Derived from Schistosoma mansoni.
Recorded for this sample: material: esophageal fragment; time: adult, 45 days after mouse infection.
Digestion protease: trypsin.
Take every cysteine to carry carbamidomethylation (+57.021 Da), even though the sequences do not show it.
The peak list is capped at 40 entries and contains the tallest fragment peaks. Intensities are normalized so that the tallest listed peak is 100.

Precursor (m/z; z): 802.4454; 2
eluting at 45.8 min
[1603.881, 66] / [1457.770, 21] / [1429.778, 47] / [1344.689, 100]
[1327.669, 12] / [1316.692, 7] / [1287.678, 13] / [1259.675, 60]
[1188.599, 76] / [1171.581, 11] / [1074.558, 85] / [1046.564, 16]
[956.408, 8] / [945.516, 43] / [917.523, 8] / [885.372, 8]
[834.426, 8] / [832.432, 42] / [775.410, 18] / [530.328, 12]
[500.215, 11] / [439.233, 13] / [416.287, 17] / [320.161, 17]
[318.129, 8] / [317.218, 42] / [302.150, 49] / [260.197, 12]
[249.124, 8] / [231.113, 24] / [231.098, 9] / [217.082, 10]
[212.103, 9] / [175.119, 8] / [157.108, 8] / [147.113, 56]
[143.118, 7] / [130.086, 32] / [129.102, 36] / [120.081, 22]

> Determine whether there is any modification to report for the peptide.
None to report.

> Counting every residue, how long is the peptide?
A total of 15 residues.

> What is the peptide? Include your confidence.
RPYTSGLGLENVGIK (confidence 0.99)

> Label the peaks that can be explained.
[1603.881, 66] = precursor / [1457.770, 21] = b14 / [1429.778, 47] = y14-H2O / [1344.689, 100] = b13
[1327.669, 12] = b13-NH3 / [1316.692, 7] = a13 / [1287.678, 13] = b12 / [1259.675, 60] = a12
[1188.599, 76] = b11 / [1171.581, 11] = b11-NH3 / [1074.558, 85] = b10 / [1046.564, 16] = a10
[956.408, 8] = none / [945.516, 43] = b9 / [917.523, 8] = a9 / [885.372, 8] = none
[834.426, 8] = none / [832.432, 42] = b8 / [775.410, 18] = b7 / [530.328, 12] = y5
[500.215, 11] = none / [439.233, 13] = none / [416.287, 17] = y4 / [320.161, 17] = none
[318.129, 8] = none / [317.218, 42] = y3 / [302.150, 49] = none / [260.197, 12] = y2
[249.124, 8] = none / [231.113, 24] = none / [231.098, 9] = none / [217.082, 10] = none
[212.103, 9] = none / [175.119, 8] = none / [157.108, 8] = none / [147.113, 56] = y1
[143.118, 7] = none / [130.086, 32] = y1-NH3 / [129.102, 36] = y1-H2O / [120.081, 22] = none

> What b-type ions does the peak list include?
b7, b8, b9, b10, b11, b12, b13 and b14.

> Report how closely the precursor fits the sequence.
Using the theoretical m/z of 802.4438, one obtains an error of +2.1 ppm.

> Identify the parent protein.
Dihydrolipoyl dehydrogenase (G4VCN8), residues 303 to 317.

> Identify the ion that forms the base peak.
m/z 1344.689 is assigned as b13, that is, the first 13 residues (RPYTSGLGLENVG), charge 1+.